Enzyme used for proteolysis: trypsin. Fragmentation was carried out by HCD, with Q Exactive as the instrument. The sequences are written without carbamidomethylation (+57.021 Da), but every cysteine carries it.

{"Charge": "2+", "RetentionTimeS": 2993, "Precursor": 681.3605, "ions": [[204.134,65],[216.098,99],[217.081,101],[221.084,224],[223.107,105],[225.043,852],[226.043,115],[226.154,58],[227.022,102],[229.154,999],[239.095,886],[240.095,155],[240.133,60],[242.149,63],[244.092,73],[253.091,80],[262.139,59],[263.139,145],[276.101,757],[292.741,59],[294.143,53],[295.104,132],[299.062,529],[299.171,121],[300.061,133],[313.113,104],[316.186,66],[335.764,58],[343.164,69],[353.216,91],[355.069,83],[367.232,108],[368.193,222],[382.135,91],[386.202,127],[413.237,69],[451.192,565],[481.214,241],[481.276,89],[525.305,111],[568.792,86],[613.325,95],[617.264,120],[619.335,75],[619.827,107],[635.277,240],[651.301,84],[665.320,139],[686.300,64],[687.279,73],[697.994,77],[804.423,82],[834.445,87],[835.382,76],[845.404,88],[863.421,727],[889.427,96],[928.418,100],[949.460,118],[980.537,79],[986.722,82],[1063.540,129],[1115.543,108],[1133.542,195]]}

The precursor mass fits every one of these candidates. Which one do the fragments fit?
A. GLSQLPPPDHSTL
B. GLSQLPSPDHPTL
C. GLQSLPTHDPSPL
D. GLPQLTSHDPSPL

(C)
Matches (b and y ions) = 2 for A, 2 for B, 11 for C and 7 for D.

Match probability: 99%
Labelled peaks: y2 (229.154), y3 (316.186), y4 (413.237), y6 (665.320), y8 (863.421), y10 (1063.540), b3 (299.171), b4 (386.202), b8 (834.445), b9 (949.460), b11 (1133.542), y8-H2O (845.404), b4-H2O (368.193), b5-H2O (481.276), b11-H2O (1115.543), PTHD internal (451.192), PTHDPS internal (635.277)